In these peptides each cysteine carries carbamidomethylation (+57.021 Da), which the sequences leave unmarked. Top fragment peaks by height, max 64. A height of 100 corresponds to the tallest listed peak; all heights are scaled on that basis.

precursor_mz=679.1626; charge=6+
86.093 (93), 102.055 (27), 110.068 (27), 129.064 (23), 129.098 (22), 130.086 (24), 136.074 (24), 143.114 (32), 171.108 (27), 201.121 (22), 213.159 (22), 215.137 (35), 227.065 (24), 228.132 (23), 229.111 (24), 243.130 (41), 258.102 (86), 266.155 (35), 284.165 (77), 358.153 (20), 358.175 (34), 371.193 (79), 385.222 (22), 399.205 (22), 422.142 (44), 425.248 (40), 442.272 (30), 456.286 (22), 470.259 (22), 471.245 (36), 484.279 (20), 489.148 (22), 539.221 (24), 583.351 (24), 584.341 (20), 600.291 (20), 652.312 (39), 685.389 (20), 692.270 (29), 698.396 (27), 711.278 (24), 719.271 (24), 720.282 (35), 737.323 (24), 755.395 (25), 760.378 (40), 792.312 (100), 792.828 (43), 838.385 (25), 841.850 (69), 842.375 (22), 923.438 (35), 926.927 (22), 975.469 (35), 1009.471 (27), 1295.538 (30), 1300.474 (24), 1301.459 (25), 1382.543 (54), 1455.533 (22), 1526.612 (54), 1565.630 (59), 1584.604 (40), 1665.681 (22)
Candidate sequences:
1. GAEIVLDGVEYM(+15.99)VLELEDILGIVGSGSCCHTNSHDHK [90%]
Chemical formula: C172H273N47O61S3 | Mass error: +11.1 ppm | Intensity explained: 41% | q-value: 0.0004 | Protein's organism: Helicobacter pylori | Observed mass: 4068.932 Da
Fragment annotation: y14++ = 792.312, b4 = 371.193, y15++ = 841.850, y14-H2O = 1565.630, y11 = 1382.543, y13 = 1526.612, internal LEDI = 471.245, y26+++ = 975.469, y12++ = 720.282, a5 = 442.272, imm. E = 102.055, imm. H = 110.068, y7 = 838.385, b8 = 755.395, y1-NH3 = 130.086, imm. Y = 136.074, internal VEYM(+15.99) = 539.221, b6 = 583.351, y12-H2O++ = 711.278, y6 = 737.323, b2 = 129.064, y3 = 399.205, b5 = 470.259, y15-NH3 = 1665.681

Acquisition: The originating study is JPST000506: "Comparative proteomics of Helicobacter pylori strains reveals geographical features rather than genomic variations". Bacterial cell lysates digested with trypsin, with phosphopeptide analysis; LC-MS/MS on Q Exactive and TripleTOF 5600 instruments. enzyme=trypsin.